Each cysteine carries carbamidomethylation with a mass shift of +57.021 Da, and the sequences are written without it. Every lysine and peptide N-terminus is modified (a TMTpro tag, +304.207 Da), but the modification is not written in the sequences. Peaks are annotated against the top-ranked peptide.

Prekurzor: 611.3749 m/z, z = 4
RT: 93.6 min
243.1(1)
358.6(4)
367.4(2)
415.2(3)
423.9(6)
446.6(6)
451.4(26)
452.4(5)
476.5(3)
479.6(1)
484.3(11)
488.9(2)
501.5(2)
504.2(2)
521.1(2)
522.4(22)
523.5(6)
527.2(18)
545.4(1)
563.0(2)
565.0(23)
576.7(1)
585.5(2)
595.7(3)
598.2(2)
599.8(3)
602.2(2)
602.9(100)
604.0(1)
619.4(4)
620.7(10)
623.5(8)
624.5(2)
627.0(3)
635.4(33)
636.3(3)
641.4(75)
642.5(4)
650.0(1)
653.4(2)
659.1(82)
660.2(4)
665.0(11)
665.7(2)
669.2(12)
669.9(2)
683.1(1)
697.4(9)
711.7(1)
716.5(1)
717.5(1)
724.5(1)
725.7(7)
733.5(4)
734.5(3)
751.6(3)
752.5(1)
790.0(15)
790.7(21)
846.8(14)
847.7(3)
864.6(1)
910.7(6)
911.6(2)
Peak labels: 451.4 (y1); 522.4 (y2); 623.5 (y3); 751.6 (y4); 602.9 (y8++); 563.0 (b4++); 669.2 (b6++); 725.7 (b7++); 790.0 (b8++); 846.8 (b9++); 910.7 (b10++); 733.5 (y4-H2O); 452.4 (y1 iso1); 523.5 (y2 iso1); 624.5 (y3 iso1); 752.5 (y4 iso1)
Interpretation: EKEELVLELQTAK
Est. probability: 99%
Modifications: only the fixed ones
Elemental formula: C91[13C]21H191N19[15N]6O33
Calculated mass: 2441.4563 Da
Precursor mass error: +5.8 ppm
Intensity explained: 38%
Bond coverage: 9 of 12
Species: Homo sapiens
Neutral mass: 2441.470 Da

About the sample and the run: The sample under study is from Homo sapiens. Sample details: strain: Ramos; material: cells. Proteolytic enzyme: trypsin. Ions fragmented via CID. Low-resolution MS/MS; allow 0.5 m/z on fragment masses.